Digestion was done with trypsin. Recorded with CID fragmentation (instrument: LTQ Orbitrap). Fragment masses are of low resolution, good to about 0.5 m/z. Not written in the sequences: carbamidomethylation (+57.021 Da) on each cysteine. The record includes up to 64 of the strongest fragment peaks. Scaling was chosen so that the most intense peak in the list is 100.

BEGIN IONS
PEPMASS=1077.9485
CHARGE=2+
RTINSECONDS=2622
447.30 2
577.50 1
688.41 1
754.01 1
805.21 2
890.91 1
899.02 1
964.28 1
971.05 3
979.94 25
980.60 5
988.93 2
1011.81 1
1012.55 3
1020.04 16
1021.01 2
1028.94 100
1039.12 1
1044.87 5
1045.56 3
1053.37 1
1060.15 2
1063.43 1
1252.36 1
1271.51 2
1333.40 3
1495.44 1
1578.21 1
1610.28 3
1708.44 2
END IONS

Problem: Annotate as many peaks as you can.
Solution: {"y4": 447.30, "b7": 805.21, "precursor-H3PO4^2+": 1028.94, "y11-H3PO4": 1252.36, "b11-H3PO4": 1271.51, "y11-NH3": 1333.40, "b13-H3PO4": 1495.44, "b14-H3PO4": 1610.28, "b14": 1708.44}

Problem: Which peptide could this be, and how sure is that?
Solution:
#1 INFSDLDQRS[Phospho]IGS[Phospho]DSQGR (90%)
#2 INFS[Phospho]DLDQRSIGS[Phospho]DSQGR (5%)
Too few site-determining ions to place the modification firmly.

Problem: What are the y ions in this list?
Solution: y4.